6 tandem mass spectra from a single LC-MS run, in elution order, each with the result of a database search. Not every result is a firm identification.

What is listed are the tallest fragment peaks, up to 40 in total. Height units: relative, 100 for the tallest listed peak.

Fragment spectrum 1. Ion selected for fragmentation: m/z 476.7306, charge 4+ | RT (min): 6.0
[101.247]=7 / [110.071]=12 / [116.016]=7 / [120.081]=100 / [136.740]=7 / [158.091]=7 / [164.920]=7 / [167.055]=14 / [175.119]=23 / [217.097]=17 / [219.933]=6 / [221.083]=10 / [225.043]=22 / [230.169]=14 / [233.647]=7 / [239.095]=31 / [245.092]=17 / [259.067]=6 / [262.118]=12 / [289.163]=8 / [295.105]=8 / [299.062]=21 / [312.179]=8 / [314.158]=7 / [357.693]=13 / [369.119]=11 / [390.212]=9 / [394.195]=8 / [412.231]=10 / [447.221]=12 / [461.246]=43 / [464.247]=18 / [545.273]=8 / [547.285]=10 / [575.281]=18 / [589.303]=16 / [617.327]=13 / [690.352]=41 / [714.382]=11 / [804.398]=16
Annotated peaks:
m/z 175.119: y1 +R
m/z 312.179: y2 +H
m/z 617.327: y5 +PAH
m/z 714.382: y6 +P
m/z 357.693: y6^2
m/z 447.221: b2 +[+229.1629]-GC[+57.0215]
m/z 575.281: b3 +Q
m/z 158.091: y1-NH3
m/z 547.285: a3
m/z 110.071: immonium H
m/z 230.169: intact tag
Likeliest peptide: [+229.1629]-GC[+57.0215]QPGSTGESPPAHHR
Reliability: 85%
Modified residues: a TMT 6/10/11-plex tag on the N-terminus and carbamidomethylation on C2; Elemental formula: C75[13C]4H123N26[15N]O26S; Calculated monoisotopic mass: 1902.8958 Da; Mass error: -1.3 ppm; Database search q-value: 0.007; Source protein: Leucine rich repeat containing 75A (LRRC75A, A0A8V1ALM7); Precursor neutral mass: 1902.893 Da; Residues the ladder does not order: G1-C2, P4-S10, P12-H14

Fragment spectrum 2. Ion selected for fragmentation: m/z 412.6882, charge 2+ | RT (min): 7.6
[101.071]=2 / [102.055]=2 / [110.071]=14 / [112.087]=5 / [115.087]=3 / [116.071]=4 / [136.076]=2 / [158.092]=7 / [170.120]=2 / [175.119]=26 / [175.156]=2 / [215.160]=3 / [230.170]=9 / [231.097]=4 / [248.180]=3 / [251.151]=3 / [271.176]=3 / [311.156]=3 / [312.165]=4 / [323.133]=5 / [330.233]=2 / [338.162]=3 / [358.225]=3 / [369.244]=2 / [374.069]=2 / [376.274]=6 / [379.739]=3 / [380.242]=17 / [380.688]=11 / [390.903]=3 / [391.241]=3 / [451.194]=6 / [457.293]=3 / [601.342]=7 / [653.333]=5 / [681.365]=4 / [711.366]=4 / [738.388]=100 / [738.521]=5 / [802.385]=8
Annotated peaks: no ion series assigned
Likeliest peptide: not identified
Precursor neutral mass: 823.362 Da

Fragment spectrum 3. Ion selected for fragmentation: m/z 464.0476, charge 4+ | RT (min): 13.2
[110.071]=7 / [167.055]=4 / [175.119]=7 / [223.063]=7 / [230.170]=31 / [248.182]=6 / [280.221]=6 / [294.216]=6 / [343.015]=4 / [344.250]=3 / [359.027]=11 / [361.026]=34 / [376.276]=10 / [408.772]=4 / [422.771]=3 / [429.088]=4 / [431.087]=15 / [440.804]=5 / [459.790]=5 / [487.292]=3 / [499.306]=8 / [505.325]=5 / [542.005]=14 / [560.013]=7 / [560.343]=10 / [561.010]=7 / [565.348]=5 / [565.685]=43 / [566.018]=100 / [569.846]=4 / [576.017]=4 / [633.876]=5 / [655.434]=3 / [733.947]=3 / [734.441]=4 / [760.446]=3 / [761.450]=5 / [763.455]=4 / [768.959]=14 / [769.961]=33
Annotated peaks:
m/z 376.276: y1 +K[+229.1629]
m/z 440.804: y3^2 +FK[+229.1629]
m/z 505.325: y4^2 +E
m/z 569.846: y5^2 +E
m/z 633.876: y6^2 +Q
m/z 294.216: b1^2 +[+229.1629]-K[+229.1629]
m/z 422.771: b3^2 +QE
m/z 487.292: b4^2 +E
m/z 459.790: parent-NH3^4
m/z 230.170: intact tag
Likeliest peptide: [+229.1629]-K[+229.1629]QEEFK[+229.1629]K[+229.1629]
Reliability: 85%
Modified residues: a TMT 6/10/11-plex tag on the N-terminus, a TMT 6/10/11-plex tag on K1, a TMT 6/10/11-plex tag on K6 and a TMT 6/10/11-plex tag on K7; Elemental formula: C74[13C]16H149N15[15N]4O21; Calculated monoisotopic mass: 1852.1594 Da; Mass error: +1.0 ppm; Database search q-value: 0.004; Source protein: Coiled-coil domain-containing protein 174 (CCDC174, Q5ZIH9); Precursor neutral mass: 1852.161 Da; Residues the ladder does not order: F5-K6

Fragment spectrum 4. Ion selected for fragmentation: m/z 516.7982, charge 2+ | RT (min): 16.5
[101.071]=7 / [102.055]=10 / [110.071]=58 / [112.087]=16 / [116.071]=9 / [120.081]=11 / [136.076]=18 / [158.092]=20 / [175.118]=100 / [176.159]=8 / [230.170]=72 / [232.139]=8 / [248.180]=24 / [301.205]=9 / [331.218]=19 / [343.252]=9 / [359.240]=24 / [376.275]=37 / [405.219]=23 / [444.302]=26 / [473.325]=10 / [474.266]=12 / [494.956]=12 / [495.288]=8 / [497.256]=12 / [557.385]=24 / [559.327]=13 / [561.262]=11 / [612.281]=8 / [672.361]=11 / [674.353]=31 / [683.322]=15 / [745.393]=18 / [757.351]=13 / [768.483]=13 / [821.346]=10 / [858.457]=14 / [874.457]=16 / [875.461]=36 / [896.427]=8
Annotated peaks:
m/z 175.118: y1 +R
m/z 359.240: y3 +AL
m/z 474.266: y4 +D
m/z 331.218: b1 +[+229.1629]-T
m/z 444.302: b2 +I
m/z 559.327: b3 +D
m/z 674.353: b4 +D
m/z 745.393: b5 +A
m/z 158.092: y1-NH3
m/z 112.087: immonium R-NH3
m/z 230.170: intact tag
Likeliest peptide: [+229.1629]-TIDDALR
Reliability: 85%
Modified residues: a TMT 6/10/11-plex tag on the N-terminus; Elemental formula: C41[13C]4H78N11[15N]O15; Calculated monoisotopic mass: 1031.5814 Da; Mass error: +0.4 ppm; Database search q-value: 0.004; Precursor neutral mass: 1031.582 Da; Residues the ladder does not order: none

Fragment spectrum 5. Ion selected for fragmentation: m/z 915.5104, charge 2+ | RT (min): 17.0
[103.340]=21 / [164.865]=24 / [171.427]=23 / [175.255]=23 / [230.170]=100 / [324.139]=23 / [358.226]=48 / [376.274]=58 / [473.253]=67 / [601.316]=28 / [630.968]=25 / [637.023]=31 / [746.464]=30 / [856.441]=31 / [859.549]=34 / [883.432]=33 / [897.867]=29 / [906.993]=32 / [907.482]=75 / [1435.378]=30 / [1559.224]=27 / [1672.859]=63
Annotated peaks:
m/z 376.274: y1 +K[+229.1629]
m/z 746.464: y4 +QEL
m/z 859.549: y5 +I
m/z 358.226: b1 +[+229.1629]-Q
m/z 473.253: b2 +D
m/z 601.316: b3 +Q
m/z 906.993: parent-NH3^2
m/z 230.170: intact tag
Likeliest peptide: [+229.1629]-QDQQNQIQELK[+229.1629]
Reliability: 95%
Modified residues: a TMT 6/10/11-plex tag on the N-terminus and a TMT 6/10/11-plex tag on K11; Elemental formula: C72[13C]8H134N20[15N]2O26; Calculated monoisotopic mass: 1829.0049 Da; Mass error: +0.8 ppm; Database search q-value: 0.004; Source protein: RAD50 double strand break repair protein (RAD50, A0A8V0YV55); Precursor neutral mass: 1829.006 Da; Residues the ladder does not order: Q4-Q6, Q8-L10

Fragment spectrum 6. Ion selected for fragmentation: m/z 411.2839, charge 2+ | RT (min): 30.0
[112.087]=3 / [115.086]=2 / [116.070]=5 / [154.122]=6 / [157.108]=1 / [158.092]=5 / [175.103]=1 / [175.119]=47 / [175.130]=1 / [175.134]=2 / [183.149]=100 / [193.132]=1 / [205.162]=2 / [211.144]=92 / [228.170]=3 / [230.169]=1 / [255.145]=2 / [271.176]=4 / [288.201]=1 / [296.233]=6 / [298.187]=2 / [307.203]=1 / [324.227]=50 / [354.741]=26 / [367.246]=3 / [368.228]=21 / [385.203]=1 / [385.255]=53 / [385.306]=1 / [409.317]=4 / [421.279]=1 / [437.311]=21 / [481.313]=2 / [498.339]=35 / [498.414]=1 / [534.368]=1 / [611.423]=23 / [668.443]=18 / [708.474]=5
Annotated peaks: no ion series assigned
Likeliest peptide: not identified
Precursor neutral mass: 820.553 Da

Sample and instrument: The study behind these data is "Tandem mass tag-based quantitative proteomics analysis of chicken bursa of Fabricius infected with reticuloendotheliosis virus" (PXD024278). The analysed material came from Gallus gallus. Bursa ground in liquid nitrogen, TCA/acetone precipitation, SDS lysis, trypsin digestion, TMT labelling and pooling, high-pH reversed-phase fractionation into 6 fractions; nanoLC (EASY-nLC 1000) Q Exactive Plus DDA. Sample details: strain: specific-pathogen-free chicken; material: bursa of Fabricius; fraction: 5. Digested with trypsin. Precursors were fragmented using HCD; instrument: Q Exactive Plus.